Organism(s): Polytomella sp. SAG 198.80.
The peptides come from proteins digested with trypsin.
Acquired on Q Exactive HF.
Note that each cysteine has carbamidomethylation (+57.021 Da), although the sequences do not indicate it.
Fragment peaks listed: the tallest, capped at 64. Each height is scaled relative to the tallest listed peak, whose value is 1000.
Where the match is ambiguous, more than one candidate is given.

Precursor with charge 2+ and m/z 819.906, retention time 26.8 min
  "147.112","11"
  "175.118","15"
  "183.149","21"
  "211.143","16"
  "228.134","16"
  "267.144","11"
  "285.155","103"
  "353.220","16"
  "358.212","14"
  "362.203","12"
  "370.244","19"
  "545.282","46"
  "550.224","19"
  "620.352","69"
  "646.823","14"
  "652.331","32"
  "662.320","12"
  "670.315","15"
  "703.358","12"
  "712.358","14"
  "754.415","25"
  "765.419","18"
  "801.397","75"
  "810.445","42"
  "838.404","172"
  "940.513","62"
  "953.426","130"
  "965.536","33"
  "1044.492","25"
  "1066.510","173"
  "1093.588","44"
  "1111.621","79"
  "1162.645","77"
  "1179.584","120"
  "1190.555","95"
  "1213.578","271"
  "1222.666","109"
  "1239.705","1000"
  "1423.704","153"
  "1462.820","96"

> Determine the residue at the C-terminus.
K = lysine.

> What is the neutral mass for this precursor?
Subtract 1.00728 from the m/z and multiply the result by 2: 1637.797 Da.

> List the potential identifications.
NTPIFIDGEFRDSK
Probability: 99%

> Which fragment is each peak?
y10 (1213.578), y9 (1066.510), y7 (838.404), y12 (1423.704), y8 (953.426), a3 (285.155), y5 (652.331), int. PIF (358.212), y12++ (712.358), y12-H2O++ (703.358), y1 (147.112)

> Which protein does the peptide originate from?
methylmalonate-semialdehyde dehydrogenase (CoA acylating) (PPAR00522_LOCUS416, A0A7S0UIT6, Polytomella parva), residues 41 to 54.